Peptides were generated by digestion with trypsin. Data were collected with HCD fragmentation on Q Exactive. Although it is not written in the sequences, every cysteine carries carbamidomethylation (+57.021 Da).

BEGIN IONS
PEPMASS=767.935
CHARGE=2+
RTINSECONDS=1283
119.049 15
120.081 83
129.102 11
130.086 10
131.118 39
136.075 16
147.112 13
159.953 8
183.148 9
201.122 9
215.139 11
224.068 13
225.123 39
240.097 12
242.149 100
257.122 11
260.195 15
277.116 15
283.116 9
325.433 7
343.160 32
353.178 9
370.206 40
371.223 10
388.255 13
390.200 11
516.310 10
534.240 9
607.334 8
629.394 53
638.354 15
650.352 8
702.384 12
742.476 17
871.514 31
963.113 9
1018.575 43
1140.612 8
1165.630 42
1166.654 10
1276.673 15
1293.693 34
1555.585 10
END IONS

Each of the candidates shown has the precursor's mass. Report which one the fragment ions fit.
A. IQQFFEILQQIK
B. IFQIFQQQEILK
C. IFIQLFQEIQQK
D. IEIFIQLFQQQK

A: IQQFFEILQQIK.

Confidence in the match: 0.99
Interpreted peaks:
  120.081 imm F
  129.102 y1-H2O
  130.086 y1-NH3
  147.112 y1
  225.123 b2-NH3
  242.149 b2
  257.122 internal-QQ
  260.195 y2
  277.116 internal-FE
  353.178 b3-NH3
  370.206 b3
  371.223 y3-NH3
  388.255 y3
  390.200 internal-FEI
  516.310 y4
  629.394 y5
  638.354 y10-H2O++
  702.384 y11-H2O++
  742.476 y6
  871.514 y7
  1018.575 y8
  1276.673 y10-NH3